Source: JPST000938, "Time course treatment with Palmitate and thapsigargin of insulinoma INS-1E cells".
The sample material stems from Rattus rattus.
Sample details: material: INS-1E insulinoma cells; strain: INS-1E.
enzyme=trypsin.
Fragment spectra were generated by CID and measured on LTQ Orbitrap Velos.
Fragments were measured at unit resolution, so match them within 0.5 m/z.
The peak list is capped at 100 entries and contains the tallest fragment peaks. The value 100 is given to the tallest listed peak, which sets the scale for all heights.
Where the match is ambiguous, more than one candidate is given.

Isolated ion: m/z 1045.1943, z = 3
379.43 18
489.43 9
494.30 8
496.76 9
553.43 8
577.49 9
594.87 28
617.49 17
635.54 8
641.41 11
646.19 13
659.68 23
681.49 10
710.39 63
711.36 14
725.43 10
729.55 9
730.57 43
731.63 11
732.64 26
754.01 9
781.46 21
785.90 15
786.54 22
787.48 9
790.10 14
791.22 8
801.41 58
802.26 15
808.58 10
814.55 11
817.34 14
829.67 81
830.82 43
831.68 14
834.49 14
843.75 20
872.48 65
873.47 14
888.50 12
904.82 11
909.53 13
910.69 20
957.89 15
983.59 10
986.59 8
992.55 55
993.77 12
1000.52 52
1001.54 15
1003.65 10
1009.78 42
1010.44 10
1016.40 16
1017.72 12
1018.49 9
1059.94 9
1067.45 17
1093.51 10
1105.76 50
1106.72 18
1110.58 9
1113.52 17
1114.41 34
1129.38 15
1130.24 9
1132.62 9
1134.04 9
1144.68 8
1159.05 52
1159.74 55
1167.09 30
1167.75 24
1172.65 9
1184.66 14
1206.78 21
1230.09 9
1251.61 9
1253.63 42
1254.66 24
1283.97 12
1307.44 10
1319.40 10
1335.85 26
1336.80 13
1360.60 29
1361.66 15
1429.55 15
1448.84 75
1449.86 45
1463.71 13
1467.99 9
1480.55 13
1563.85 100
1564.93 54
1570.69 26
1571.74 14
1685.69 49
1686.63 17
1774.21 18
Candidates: {"(itraq8)-ALGAIVYITEIDPIC(cam)ALQAC(cam)M(diox)DGFR": "90%"}
Modified residues: an iTRAQ 8-plex tag on the N-terminus, carbamidomethylation on C15, carbamidomethylation on C20 and dioxidation on M21
Bonds covered: 18 of 24
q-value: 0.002
Precursor neutral mass: 3132.561 Da
Order not fixed by the main ion series: A1-L2, G3-A4, P13-I14, C15-A16, C20-M21, G23-F24
Labelled peaks:
- y3, 379.43
- b2, 489.43
- y4, 494.30
- b4, 617.49
- b5, 730.57
- b5 isotope, 731.63
- y13^2+, 785.90
- y6, 817.34
- b6, 829.67
- b6 isotope, 830.82
- y14^2+, 843.75
- y7, 888.50
- b7, 992.55
- y8, 1016.40
- b17^2+, 1059.94
- b8, 1105.76
- b8 isotope, 1106.72
- y9, 1129.38
- y9 isotope, 1130.24
- b19^2+, 1159.05
- b9, 1206.78
- b10, 1335.85
- b10 isotope, 1336.80
- y11, 1360.60
- y11 isotope, 1361.66
- b11, 1448.84
- b11 isotope, 1449.86
- b24^2+, 1480.55
- b12, 1563.85
- b12 isotope, 1564.93
- y13, 1570.69
- y13 isotope, 1571.74
- y14, 1685.69
- y14 isotope, 1686.63
- b14, 1774.21